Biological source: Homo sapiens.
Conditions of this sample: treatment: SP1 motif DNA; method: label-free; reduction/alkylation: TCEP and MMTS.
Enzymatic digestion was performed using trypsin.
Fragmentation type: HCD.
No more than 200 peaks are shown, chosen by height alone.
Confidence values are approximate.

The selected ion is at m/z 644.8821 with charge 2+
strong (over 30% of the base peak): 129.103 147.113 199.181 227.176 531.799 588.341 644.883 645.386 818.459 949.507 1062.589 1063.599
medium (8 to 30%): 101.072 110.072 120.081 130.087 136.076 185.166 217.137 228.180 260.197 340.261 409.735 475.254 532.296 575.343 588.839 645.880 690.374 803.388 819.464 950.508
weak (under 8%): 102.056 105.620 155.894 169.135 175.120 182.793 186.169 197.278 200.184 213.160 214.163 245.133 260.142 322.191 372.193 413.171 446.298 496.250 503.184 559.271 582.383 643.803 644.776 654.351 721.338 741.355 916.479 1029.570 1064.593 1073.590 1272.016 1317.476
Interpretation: ILLMKDESVLK [99%]
PTMs: none
Molecular formula: C58H105N13O17S
Intensity explained: 84%
Backbone bonds with an ion: 9 of 10
Protein match: Zinc finger C3H1 domain-containing protein (ZFC3H1, O60293)
Protein positions: 838-848
Stretches of unproven order: S8-V9
Fragment assignments:
102.056 → immonium E
129.103 → y1-H2O
130.087 → y1-NH3
147.113 → y1
185.166 → internal VL-CO
186.169 → internal VL-CO M+1
199.181 → a2
200.184 → a2 M+1
213.160 → internal VL
217.137 → internal LM-CO
227.176 → b2
228.180 → b2 M+1
245.133 → internal LM
260.142 → internal MK
260.197 → y2
340.261 → b3
409.735 → y7++
446.298 → y4
475.254 → y8++
531.799 → y9++
532.296 → y9++ M+1
575.343 → y5
588.341 → y10++
588.839 → y10++ M+1
644.883 → precursor++
645.386 → precursor++ M+1
690.374 → y6
818.459 → y7
819.464 → y7 M+1
949.507 → y8
950.508 → y8 M+1
1029.570 → b9
1062.589 → y9
1063.599 → y9 M+1
1064.593 → y9 M+2